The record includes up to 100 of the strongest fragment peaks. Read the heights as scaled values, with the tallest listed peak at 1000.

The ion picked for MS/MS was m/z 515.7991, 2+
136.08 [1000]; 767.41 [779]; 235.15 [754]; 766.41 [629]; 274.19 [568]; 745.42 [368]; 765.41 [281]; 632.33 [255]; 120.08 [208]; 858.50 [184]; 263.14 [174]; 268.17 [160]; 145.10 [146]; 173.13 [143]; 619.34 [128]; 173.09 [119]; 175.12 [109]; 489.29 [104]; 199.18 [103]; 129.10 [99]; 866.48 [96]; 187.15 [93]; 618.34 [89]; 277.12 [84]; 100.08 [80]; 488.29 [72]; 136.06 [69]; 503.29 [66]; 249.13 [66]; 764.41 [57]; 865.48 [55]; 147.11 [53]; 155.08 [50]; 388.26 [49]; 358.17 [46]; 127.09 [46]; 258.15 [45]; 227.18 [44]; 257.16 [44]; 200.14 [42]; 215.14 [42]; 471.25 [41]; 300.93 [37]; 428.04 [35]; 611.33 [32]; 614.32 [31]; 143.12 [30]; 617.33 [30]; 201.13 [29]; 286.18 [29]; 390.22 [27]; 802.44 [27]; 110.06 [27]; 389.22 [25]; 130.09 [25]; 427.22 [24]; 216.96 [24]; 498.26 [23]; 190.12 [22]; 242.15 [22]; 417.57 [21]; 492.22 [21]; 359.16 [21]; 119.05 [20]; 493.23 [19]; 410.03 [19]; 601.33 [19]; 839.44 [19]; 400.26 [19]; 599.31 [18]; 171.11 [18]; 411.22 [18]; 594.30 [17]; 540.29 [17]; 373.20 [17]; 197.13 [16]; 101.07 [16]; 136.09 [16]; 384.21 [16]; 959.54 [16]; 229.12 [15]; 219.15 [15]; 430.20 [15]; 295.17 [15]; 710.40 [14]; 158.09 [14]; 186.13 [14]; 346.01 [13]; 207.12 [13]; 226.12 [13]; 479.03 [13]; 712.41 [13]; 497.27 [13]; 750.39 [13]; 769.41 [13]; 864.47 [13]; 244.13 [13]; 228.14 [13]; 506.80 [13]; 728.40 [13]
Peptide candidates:
  ATLLEDLQK (confidence 99%)
Molecular formula: C45H79N11O16
Precursor error: +12.6 ppm
Intensity explained: 21%
Ions assigned: Q immonium 101.07; y1-H2O 129.10; y1-NH3 130.09; a2 145.10; y1 147.11; b2-H2O 155.08; b2 173.09; y2-H2O 257.16; y2-NH3 258.15; b3-H2O 268.17; b3 286.18; y3 388.26; y4 503.29; y5-H2O 614.32; y5 632.33; y6-NH3 728.40; y6 745.42; y7 858.50; b8-H2O 866.48; y8 959.54

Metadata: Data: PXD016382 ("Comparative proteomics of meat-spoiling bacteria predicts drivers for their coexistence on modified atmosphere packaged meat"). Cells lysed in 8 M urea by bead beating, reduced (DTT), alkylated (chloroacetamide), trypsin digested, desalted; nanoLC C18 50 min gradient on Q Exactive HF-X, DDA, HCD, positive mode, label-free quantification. Recorded for this sample: material: bacterial cells; medium: meat simulation medium; time: exponential growth phase. The proteins had been digested by trypsin. Spectra from Q Exactive HF-X, fragmentation method HCD.